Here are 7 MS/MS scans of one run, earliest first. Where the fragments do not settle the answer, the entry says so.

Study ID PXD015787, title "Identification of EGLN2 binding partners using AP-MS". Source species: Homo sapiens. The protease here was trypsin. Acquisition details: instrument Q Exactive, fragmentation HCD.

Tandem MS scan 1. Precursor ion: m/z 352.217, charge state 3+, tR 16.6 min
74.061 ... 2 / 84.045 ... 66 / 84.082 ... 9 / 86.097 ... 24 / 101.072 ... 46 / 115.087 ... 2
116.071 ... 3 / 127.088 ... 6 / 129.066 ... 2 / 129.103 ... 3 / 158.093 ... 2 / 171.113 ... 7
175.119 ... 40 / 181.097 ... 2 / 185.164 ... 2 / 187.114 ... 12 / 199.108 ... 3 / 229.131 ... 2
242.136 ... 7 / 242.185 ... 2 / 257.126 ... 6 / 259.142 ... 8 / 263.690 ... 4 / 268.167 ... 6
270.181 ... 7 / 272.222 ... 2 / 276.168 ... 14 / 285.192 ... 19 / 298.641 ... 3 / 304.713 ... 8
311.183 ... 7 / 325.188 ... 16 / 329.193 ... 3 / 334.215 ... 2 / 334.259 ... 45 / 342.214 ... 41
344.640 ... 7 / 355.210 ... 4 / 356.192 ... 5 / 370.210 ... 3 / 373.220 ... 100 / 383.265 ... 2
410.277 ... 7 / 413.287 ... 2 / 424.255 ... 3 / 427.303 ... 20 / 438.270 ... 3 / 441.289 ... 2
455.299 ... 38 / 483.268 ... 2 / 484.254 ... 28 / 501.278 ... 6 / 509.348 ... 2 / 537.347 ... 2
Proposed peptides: {"[Carbamyl]-IKGLVQPTR": 0.80, "IK[Carbamyl]GLVQPTR": 0.05}
Same sequence; the site is what is uncertain.
Peaks accounted for (top candidate): [(175.119, "y1"), (276.168, "y2"), (373.220, "y3"), (187.114, "y3++"), (501.278, "y4"), (285.192, "b2"), (342.214, "b3"), (455.299, "b4"), (158.093, "y1-NH3"), (259.142, "y2-NH3"), (355.210, "y3-H2O"), (356.192, "y3-NH3"), (483.268, "y4-H2O"), (484.254, "y4-NH3"), (242.136, "y4-H2O++"), (268.167, "b2-NH3"), (325.188, "b3-NH3"), (438.270, "b4-NH3"), (129.103, "a1"), (427.303, "a4"), (171.113, "int. GL"), (181.097, "int. PT-H2O"), (199.108, "int. PT"), (270.181, "int. GLV"), (74.061, "immonium T"), (84.045, "immonium Q-NH3"), (84.082, "immonium K-NH3"), (86.097, "immonium L/I"), (101.072, "immonium Q")]

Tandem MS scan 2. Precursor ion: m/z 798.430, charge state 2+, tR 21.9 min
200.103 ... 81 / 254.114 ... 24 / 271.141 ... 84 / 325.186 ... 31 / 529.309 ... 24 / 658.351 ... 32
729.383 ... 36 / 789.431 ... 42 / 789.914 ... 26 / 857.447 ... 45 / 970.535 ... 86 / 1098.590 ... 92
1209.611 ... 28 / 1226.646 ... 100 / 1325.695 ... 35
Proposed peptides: {"QAAVQQLQAEGLSPR": 0.99}
Formula: C67H114N22O23 | Cleavages seen: 9 of 14 | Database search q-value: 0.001 | Residues whose order the peaks leave open: Q1-A2, G11-R15
Peaks accounted for: [(529.309, "y5"), (658.351, "y6"), (729.383, "y7"), (857.447, "y8"), (970.535, "y9"), (1098.590, "y10"), (1226.646, "y11"), (200.103, "b2"), (271.141, "b3"), (1209.611, "y11-NH3"), (254.114, "b3-NH3"), (789.431, "precursor-H2O++"), (789.914, "precursor-NH3++")]

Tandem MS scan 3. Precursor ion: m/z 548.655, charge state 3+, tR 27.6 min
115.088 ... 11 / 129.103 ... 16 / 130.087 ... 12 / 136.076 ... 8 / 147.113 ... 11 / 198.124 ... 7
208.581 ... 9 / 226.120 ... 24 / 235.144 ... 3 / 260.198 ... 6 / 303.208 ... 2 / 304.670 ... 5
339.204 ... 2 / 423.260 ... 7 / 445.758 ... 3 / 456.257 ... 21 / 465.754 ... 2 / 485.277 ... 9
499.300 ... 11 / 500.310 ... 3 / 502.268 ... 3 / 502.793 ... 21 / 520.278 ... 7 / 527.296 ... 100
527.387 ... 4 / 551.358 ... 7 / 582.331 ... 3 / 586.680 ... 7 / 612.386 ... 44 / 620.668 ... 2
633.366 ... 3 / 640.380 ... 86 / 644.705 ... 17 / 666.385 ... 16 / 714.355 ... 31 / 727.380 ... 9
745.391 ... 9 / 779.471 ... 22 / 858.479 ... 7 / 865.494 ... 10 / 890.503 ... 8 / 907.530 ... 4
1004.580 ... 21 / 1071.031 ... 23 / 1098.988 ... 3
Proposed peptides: {"[Carbamidomethyl]-RIEAIPQIDKYLK": 0.65, "RIE[Carbamidomethyl]AIPQIDKYLK": 0.10}
Same sequence; the site is what is uncertain.
Peaks accounted for (top candidate): [(147.113, "y1"), (260.198, "y2"), (423.260, "y3"), (551.358, "y4"), (666.385, "y5"), (779.471, "y6"), (907.530, "y7"), (1004.580, "y8"), (502.793, "y8++"), (456.257, "b3"), (527.296, "b4"), (640.380, "b5"), (865.494, "b7"), (129.103, "y1-H2O"), (130.087, "y1-NH3"), (890.503, "y7-NH3"), (445.758, "y7-NH3++"), (499.300, "a4"), (612.386, "a5"), (198.124, "int. PQ-CO"), (226.120, "int. PQ"), (339.204, "int. IPQ"), (485.277, "int. QIDK"), (520.278, "int. IDKY"), (582.331, "int. PQIDK"), (745.391, "int. PQIDKY"), (136.076, "immonium Y")]

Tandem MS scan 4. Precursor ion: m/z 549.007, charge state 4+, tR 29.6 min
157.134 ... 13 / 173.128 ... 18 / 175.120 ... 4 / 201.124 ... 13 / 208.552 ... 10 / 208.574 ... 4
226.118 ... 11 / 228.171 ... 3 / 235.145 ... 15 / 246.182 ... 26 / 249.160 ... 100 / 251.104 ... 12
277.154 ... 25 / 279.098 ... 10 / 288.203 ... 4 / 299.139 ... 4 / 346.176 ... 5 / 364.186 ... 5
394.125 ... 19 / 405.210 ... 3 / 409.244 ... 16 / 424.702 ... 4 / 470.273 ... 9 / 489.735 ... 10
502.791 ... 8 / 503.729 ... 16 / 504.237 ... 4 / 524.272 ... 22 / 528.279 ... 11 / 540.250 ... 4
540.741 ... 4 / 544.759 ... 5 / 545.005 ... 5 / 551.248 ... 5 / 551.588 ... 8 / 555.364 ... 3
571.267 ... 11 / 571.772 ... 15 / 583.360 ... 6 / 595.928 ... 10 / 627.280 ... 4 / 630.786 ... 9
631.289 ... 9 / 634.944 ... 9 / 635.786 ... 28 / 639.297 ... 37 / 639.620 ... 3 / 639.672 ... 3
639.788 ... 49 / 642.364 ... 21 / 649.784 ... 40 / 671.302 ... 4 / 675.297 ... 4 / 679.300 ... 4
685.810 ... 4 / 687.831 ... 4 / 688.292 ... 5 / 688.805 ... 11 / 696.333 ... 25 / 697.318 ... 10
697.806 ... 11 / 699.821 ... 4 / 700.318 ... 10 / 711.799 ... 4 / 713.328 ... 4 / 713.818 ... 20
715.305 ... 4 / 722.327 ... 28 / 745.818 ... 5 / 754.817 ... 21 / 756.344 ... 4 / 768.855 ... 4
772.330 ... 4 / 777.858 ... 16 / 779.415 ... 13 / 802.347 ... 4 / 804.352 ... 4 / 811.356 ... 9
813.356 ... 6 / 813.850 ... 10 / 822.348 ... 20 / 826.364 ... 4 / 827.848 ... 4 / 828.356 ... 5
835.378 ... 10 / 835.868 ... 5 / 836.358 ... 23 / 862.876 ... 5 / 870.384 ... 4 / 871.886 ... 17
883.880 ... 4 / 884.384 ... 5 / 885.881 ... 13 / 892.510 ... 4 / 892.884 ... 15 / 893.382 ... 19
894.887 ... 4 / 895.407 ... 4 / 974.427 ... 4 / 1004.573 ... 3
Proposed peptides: {"YISLIYTNYEAGKDDYVK + a calcium ion in place of two protons (+37.947 Da) (site open)": 0.40}
Peaks accounted for: [(246.182, "y2"), (409.244, "y3"), (524.272, "y4"), (639.297, "y5"), (802.347, "y13++"), (639.620, "y16+++"), (277.154, "b2"), (364.186, "b3"), (777.858, "b13++"), (835.378, "b14++"), (892.884, "b15++"), (974.427, "b16++"), (228.171, "y2-H2O"), (711.799, "y12-H2O++"), (346.176, "b3-H2O"), (768.855, "b13-H2O++"), (826.364, "b14-H2O++"), (883.880, "b15-H2O++"), (884.384, "b15-NH3++"), (249.160, "a2"), (544.759, "precursor-NH3++++"), (394.125, "int. DDY"), (545.005, "precursor-NH3++++ 13C"), (893.382, "b15++ 13C")]

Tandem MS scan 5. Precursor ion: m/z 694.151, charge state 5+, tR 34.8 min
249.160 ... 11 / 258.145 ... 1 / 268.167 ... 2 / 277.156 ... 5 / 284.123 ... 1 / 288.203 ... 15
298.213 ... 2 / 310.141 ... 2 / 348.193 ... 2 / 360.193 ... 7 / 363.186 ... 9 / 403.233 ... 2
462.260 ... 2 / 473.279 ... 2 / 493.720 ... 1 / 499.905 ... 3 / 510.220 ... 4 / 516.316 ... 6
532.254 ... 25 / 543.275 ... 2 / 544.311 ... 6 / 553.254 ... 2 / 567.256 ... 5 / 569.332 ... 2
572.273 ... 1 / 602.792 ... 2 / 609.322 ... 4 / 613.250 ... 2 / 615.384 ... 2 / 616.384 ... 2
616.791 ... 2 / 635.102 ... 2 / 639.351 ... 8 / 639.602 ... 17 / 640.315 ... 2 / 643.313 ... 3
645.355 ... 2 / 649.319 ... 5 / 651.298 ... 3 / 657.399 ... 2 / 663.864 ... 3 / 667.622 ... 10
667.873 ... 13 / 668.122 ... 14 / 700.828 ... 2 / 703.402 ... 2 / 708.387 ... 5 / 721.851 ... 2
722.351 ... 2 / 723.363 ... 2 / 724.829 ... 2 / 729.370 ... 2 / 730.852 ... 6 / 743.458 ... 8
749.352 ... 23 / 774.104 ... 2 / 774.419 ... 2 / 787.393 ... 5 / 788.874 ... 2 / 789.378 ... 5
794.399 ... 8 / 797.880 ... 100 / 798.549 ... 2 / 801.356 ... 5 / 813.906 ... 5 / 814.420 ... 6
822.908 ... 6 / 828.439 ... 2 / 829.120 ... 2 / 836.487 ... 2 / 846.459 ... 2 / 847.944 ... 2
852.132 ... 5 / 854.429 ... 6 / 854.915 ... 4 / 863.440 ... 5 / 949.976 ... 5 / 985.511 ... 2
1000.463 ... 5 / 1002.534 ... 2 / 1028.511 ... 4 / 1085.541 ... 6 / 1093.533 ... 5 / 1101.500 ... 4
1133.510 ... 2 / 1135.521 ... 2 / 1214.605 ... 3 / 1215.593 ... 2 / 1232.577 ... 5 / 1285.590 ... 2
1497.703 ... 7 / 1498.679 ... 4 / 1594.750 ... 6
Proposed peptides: {"ATKSPEEGAETPVYLALLPPDAEGPHGQFVSEK via the M+2 peak": 0.99}
Formula: C155H238N38O52 | Cleavages seen: 17 of 32 | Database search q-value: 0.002 | Residues whose order the peaks leave open: A1-E10, P12-V13, A22-E23, P25-H26, G27-Q28, S31-K33
Peaks accounted for: [(363.186, "y3"), (462.260, "y4"), (609.322, "y5"), (794.399, "y7"), (1028.511, "y9"), (1085.541, "y10"), (543.275, "y10++"), (643.313, "y12++"), (700.828, "y13++"), (1497.703, "y14"), (749.352, "y14++"), (499.905, "y14+++"), (1594.750, "y15"), (797.880, "y15++"), (532.254, "y15+++"), (854.429, "y16++"), (723.363, "y20+++"), (1000.463, "b10"), (1101.500, "b11"), (649.319, "b13++"), (730.852, "b14++"), (787.393, "b15++"), (822.908, "b16++"), (258.145, "y2-H2O"), (360.193, "y6-H2O++"), (788.874, "y15-H2O++"), (789.378, "y15-NH3++"), (640.315, "b13-H2O++"), (721.851, "b14-H2O++"), (813.906, "b16-H2O++"), (249.160, "int. YL-CO"), (277.156, "int. YL"), (284.123, "int. PDA"), (298.213, "int. LAL"), (310.141, "int. PPD"), (348.193, "int. YLA"), (473.279, "int. PVYL"), (510.220, "int. PPDAE"), (544.311, "int. PVYLA"), (613.250, "int. PEEGAE"), (657.399, "int. PVYLAL"), (722.351, "b14-H2O++ 13C")]

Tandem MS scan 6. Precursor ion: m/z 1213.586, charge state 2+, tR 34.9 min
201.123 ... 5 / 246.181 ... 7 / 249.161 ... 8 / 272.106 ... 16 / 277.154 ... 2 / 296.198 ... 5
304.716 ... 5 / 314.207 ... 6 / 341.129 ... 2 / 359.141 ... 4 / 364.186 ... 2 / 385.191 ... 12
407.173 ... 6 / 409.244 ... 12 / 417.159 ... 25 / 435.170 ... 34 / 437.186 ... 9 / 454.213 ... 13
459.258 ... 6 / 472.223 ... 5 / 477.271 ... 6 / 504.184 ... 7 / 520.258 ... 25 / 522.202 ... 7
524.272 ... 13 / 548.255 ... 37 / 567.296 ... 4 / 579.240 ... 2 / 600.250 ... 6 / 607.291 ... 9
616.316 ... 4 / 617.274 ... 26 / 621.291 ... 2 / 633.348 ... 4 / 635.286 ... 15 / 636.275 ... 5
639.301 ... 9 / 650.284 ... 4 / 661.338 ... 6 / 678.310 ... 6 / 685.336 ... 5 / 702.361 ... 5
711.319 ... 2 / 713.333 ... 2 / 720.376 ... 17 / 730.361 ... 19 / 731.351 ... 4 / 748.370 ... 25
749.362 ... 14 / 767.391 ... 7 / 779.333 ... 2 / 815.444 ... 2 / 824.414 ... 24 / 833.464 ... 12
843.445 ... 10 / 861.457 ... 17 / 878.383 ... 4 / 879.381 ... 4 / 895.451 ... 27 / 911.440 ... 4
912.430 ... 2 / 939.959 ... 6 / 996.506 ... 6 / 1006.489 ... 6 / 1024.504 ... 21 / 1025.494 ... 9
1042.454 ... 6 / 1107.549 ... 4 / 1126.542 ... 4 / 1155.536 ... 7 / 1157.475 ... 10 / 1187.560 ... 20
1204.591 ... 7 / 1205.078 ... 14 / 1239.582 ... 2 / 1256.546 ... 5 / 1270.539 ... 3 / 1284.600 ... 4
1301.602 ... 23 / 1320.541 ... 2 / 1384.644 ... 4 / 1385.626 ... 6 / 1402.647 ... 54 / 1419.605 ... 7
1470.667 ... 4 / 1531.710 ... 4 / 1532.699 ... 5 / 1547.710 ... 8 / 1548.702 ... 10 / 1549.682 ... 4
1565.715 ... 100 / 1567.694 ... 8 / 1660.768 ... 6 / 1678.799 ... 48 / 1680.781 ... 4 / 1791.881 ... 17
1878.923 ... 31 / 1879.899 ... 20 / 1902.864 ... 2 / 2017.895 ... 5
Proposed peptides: {"C[Pyro-carbamidomethyl]KYISLIYTNYEAGKDDYVK": 0.75}
Peaks accounted for: [(246.181, "y2"), (409.244, "y3"), (524.272, "y4"), (639.301, "y5"), (767.391, "y6"), (824.414, "y7"), (895.451, "y8"), (1187.560, "y10"), (1301.602, "y11"), (1565.715, "y13"), (1678.799, "y14"), (1791.881, "y15"), (1878.923, "y16"), (939.959, "y16++"), (996.506, "y17++"), (272.106, "b2"), (435.170, "b3"), (548.255, "b4"), (635.286, "b5"), (748.370, "b6"), (861.457, "b7"), (1531.710, "b12"), (621.291, "y5-H2O"), (1547.710, "y13-H2O"), (1548.702, "y13-NH3"), (417.159, "b3-H2O"), (617.274, "b5-H2O"), (730.361, "b6-H2O"), (731.351, "b6-NH3"), (843.445, "b7-H2O"), (1107.549, "b9-H2O"), (407.173, "a3"), (520.258, "a4"), (607.291, "a5"), (720.376, "a6"), (833.464, "a7"), (1204.591, "precursor-H2O++"), (1205.078, "precursor-NH3++"), (201.123, "int. IS"), (249.161, "int. YI-CO"), (277.154, "int. YI"), (296.198, "int. ISL-H2O"), (314.207, "int. ISL"), (364.186, "int. YIS"), (477.271, "int. YISL")]

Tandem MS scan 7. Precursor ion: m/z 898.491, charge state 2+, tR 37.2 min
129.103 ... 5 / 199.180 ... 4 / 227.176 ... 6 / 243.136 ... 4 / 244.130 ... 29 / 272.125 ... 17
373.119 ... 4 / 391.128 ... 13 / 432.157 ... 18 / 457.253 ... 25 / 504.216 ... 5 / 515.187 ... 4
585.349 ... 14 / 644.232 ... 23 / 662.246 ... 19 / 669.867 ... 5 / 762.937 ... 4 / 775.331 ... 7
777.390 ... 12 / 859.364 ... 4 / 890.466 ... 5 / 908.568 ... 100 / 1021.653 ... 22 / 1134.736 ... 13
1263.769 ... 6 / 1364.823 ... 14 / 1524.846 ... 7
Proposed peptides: {"[Carbamidomethyl]-DVC[Carbamidomethyl]TELLPLIKPQGR": 0.65, "D[Carbamidomethyl]VC[Carbamidomethyl]TELLPLIKPQGR": 0.10}
Same sequence; the site is what is uncertain.
Peaks accounted for (top candidate): [(457.253, "y4"), (585.349, "y5"), (908.568, "y8"), (1021.653, "y9"), (1134.736, "y10"), (1263.769, "y11"), (1364.823, "y12"), (1524.846, "y13"), (762.937, "y13++"), (272.125, "b2"), (432.157, "b3"), (662.246, "b5"), (775.331, "b6"), (515.187, "b4-H2O"), (644.232, "b5-H2O"), (244.130, "a2"), (199.180, "int. LL-CO"), (227.176, "int. LL"), (243.136, "int. EL"), (373.119, "int. C[Carbamidomethyl]TE-H2O"), (391.128, "int. C[Carbamidomethyl]TE"), (504.216, "int. C[Carbamidomethyl]TEL")]